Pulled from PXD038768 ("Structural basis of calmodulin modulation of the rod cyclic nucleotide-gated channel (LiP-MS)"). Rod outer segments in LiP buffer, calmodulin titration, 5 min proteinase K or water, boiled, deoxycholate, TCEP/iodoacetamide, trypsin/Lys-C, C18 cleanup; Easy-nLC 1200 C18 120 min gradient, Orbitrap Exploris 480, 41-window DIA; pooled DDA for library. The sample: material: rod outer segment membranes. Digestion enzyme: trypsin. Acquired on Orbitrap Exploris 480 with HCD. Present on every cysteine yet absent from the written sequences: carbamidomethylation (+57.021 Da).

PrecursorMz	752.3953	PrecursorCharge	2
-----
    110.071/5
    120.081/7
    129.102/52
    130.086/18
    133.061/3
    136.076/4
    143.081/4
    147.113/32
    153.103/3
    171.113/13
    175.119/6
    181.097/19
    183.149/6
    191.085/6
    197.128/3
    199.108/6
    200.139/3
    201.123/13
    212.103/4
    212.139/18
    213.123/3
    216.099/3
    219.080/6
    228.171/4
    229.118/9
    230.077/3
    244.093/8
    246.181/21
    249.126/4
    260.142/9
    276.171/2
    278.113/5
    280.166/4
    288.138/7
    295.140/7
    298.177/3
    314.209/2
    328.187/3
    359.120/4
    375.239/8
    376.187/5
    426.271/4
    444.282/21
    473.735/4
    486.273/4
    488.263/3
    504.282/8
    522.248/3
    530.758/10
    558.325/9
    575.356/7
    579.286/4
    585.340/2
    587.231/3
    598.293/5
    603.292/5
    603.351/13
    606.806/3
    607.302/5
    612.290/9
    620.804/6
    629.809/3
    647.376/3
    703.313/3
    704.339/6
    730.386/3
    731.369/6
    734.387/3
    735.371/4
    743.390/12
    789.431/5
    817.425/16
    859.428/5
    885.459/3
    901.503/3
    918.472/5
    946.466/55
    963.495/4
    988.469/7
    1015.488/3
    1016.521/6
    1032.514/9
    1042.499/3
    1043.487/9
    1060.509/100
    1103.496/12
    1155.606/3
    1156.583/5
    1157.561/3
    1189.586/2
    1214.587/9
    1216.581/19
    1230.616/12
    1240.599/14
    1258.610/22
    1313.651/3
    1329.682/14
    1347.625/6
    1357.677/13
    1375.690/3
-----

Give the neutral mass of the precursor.
1502.776 Da, the result of (m/z minus 1.00728) times 2.

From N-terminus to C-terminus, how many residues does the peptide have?
Number of residues: 13.

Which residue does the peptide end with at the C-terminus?
K (lysine).

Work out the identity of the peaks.
y1 147.113; y2 246.181; y4 444.282; y5 558.325; y8 901.503; y9 1016.521; b2 219.080; b4 488.263; b5 603.292; b6 704.339; b7 817.425; b8 946.466; b8 2+ 473.735; b9 1060.509; b9 2+ 530.758; b10 1157.561; b10 2+ 579.286; b11 1258.610; b11 2+ 629.809; b12 1357.677; y1-H2O 129.102; y1-NH3 130.086; y2-H2O 228.171; y4-H2O 426.271; y10-NH3 1155.606; b9-H2O 1042.499; b9-NH3 1043.487; b9-NH3 2+ 522.248; b11-H2O 1240.599; b11-H2O 2+ 620.804; a2 191.085; a7 789.431; a8 918.472; a9 1032.514; a11 1230.616; a12 1329.682; precursor-H2O 2+ 743.390; int(PT-CO) 171.113; int(PT-H2O) 181.097; int(PT) 199.108; int(TV) 201.123; int(NP) 212.103; int(EN-CO) 216.099; int(EN) 244.093; int(PTV-H2O) 280.166; int(PTV) 298.177

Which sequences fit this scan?
SMIRDTLENPTVK
Match probability: 0.99
Also possible: none